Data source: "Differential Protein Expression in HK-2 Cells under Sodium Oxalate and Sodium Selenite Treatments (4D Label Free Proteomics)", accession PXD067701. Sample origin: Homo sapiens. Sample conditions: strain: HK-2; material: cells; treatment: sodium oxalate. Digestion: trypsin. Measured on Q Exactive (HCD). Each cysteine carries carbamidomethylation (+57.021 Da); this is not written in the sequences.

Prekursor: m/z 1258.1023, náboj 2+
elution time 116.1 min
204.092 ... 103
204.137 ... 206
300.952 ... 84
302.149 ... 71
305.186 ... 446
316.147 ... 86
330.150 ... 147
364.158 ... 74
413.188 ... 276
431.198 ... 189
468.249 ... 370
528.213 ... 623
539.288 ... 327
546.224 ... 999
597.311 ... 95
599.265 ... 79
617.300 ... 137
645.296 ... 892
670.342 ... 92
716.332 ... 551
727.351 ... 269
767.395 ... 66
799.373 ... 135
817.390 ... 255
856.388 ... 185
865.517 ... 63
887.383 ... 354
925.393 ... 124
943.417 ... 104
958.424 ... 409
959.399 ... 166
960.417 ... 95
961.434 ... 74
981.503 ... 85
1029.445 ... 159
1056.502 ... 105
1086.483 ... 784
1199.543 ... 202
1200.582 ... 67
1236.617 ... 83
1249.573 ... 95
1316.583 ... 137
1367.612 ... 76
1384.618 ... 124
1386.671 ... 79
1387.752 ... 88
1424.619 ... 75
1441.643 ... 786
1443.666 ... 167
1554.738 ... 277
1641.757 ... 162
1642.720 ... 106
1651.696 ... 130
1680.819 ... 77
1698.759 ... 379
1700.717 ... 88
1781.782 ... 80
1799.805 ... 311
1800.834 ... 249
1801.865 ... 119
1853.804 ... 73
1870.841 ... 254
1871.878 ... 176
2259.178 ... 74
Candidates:
- (-17.03)-QAFTDVATGSLGQGLGAACGMAYTGK	high
Modifications: cyclisation to pyroglutamate on the N-terminus
Elemental formula: C107H167N29O37S2
Calculated monoisotopic mass: 2514.1519 Da
Share of listed intensity explained: 73%
Cleavages seen: 21 of 25
Species: Homo sapiens
Neutral mass: 2514.190 Da
Residues the ladder does not order: Q1-F3, Q13-G14, G25-K26
Assigned peaks:
546.224	b5
645.296	b6
1441.643	y15
1086.483	y11
528.213	b5-18
716.332	b7
305.186	y3
958.424	y9
468.249	y4
887.383	y8
539.288	y5
1554.738	y16
413.188	b4-18
727.351	y7
817.390	b8
204.137	y2
1199.543	y12
431.198	b4
856.388	b9-18
1641.757	y17
1029.445	y10
330.150	b3
617.300	a6
799.373	b8-18
1384.618	y14
1056.502	b11-18
943.417	b10-18
1249.573	p-17^2
670.342	y6
1680.819	y18-18
1367.612	y14-17
1424.619	y15-17
961.434	b10
302.149	a3